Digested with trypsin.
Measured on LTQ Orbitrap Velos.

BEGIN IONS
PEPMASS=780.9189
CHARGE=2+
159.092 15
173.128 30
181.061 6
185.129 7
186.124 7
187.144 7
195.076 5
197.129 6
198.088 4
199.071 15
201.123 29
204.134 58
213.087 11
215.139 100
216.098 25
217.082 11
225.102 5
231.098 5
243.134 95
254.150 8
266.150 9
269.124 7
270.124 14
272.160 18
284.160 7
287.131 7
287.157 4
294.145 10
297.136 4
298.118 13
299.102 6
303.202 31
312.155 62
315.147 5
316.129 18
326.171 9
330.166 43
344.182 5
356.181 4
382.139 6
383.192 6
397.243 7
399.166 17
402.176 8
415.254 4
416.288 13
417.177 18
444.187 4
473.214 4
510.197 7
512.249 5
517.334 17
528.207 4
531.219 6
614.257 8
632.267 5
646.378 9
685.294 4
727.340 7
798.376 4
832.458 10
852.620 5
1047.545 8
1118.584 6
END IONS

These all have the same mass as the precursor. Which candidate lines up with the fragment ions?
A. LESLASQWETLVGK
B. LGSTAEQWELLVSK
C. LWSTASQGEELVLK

A, which is LESLASQWETLVGK. Matching b and y ions: 10 for A, 0 for B and 0 for C.

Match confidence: high, 99%
Fragment annotation:
ion	m/z
y2	204.13
y3	303.20
y4	416.29
y5	517.33
y6	646.38
y7	832.46
y9	1047.55
y10	1118.58
b2	243.13
b3	330.17
y2-H2O	186.12
b3-H2O	312.16
a2	215.14
int(SL-CO)	173.13
int(LA)	185.13
int(SQ-H2O)	198.09
int(ES-H2O)	199.07
int(SL)	201.12
int(ET-H2O)	213.09
int(SQ)	216.10
int(ES)	217.08
int(ET)	231.10
int(SLA-H2O)	254.15
int(SLA)	272.16
int(WE-H2O)	298.12
int(QW)	315.15
int(WE)	316.13
int(ETL-H2O)	326.17
int(ETL)	344.18
int(WET-H2O)	399.17
int(SQW)	402.18
int(WET)	417.18
int(QWE)	444.19
int(ASQW)	473.21
int(SQWE)	531.22
Imm-W	159.09